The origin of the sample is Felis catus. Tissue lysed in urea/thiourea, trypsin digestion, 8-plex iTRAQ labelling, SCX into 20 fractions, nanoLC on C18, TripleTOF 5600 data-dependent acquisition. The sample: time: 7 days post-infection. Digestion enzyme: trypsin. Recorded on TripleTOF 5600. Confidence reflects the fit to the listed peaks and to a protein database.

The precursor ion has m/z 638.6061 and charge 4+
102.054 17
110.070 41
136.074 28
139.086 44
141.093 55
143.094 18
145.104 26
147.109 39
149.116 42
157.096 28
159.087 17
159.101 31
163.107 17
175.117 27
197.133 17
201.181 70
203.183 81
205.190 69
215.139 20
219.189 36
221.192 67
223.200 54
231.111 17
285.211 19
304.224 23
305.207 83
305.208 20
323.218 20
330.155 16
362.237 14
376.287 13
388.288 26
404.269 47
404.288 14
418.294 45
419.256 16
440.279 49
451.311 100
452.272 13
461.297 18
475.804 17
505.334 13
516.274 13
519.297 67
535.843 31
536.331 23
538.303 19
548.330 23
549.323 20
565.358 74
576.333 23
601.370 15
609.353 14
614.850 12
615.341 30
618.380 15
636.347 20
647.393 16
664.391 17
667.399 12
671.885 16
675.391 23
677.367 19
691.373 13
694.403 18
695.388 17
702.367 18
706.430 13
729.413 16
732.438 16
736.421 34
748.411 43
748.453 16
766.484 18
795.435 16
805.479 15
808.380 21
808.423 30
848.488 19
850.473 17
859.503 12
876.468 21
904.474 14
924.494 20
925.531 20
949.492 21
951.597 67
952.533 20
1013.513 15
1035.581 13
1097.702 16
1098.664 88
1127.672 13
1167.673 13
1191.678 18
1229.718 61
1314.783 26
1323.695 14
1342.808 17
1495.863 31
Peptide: [+304.2054]-VDK[+304.2054]FMIELDGTENK[+304.2054]
Certainty: 99%
Formula: C92[13C]21H187N26[15N]3O34S; Monoisotopic mass: 2550.4132 Da; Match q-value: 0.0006; Protein: Beta-enolase (ENO3, A0ABI7ZTA7); Precursor neutral mass: 2550.395 Da
Marked peaks: 451.311 y1; 565.358 y2; 694.403 y3; 795.435 y4; 404.288 b1; 519.297 b2; 951.597 b3; 1098.664 b4; 1229.718 b5; 1342.808 b6; 736.421 b7²⁺; 850.473 b9²⁺; 548.330 y2-NH3; 677.367 y3-NH3; 949.492 y6-H2O; 376.287 a1; 102.054 immonium E